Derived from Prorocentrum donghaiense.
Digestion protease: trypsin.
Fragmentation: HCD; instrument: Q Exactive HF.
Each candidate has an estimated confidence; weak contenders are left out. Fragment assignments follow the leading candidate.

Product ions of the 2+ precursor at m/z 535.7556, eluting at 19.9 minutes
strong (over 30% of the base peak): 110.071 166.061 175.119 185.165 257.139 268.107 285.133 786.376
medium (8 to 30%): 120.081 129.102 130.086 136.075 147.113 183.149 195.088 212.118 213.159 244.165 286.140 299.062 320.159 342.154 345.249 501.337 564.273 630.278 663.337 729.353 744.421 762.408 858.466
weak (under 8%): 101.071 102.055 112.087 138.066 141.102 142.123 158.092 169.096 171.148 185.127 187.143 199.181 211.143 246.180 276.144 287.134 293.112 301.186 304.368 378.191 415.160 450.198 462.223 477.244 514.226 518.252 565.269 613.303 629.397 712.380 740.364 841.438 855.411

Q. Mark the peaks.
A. {"175.119": "y1", "630.278": "y4", "729.353": "y5", "786.376": "y6", "462.223": "y7++", "285.133": "b2", "342.154": "b3", "158.092": "y1-NH3", "287.134": "y2-NH3", "450.198": "y3-NH3", "257.139": "a2", "195.088": "HG internal", "293.112": "YE internal", "320.159": "GVY internal", "102.055": "Imm-E", "110.071": "Imm-H", "112.087": "Imm-R-NH3", "120.081": "Imm-F", "136.075": "Imm-Y"}

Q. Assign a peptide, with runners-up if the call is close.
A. FHGVYYER [0.95]

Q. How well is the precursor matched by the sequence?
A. Since the calculated m/z is 535.7563, the error works out to -1.4 ppm.

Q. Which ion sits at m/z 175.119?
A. At m/z 175.119: y1, corresponding to the last residue (R), charge 1+.